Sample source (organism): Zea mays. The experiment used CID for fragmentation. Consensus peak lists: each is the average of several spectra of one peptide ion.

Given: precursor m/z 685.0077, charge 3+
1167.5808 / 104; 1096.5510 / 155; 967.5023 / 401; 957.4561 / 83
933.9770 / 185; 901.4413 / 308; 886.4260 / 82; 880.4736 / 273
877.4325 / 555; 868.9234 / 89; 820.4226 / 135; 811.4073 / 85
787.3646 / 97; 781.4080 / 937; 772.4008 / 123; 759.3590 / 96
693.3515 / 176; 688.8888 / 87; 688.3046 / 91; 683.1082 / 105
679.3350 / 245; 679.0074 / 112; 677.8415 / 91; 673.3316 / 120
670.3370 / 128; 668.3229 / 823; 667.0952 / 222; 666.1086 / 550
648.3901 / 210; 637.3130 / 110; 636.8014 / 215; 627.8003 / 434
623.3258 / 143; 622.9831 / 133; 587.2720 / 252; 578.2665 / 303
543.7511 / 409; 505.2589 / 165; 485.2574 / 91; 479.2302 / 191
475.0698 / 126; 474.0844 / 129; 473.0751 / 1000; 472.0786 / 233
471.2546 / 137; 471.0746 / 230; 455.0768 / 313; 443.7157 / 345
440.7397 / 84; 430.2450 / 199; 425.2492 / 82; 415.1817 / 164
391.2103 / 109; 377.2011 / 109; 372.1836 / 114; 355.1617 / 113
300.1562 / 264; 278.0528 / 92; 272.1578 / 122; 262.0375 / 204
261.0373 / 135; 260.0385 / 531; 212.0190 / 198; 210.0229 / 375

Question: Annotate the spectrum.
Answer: 377.20 -> y3, 505.26 -> y4, 668.32 -> y5, 781.41 -> y6, 391.21 -> y6(2+), 880.47 -> y7, 440.74 -> y7(2+), 967.50 -> y8, 1096.55 -> y9, 1167.58 -> y10, 877.43 -> y15(2+), 933.98 -> y16(2+), 622.98 -> y16(3+), 300.16 -> b3, 415.18 -> b4, 886.43 -> b8, 443.72 -> b8(2+), 957.46 -> b9, 479.23 -> b9(2+), 543.75 -> b10(2+), 587.27 -> b11(2+), 636.80 -> b12(2+), 693.35 -> b13(2+), 811.41 -> y14-NH3(2+), 868.92 -> y15-NH3(2+), 578.27 -> b11-H2O(2+), 627.80 -> b12-H2O(2+), 272.16 -> a3, 679.01 -> parent-H2O(3+), 679.34 -> parent-NH3(3+), 623.33 -> y16(3+) M+1, 637.31 -> b12(2+) M+1

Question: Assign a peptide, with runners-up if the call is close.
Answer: DAIDTKNQAESVIYQTEK (confident)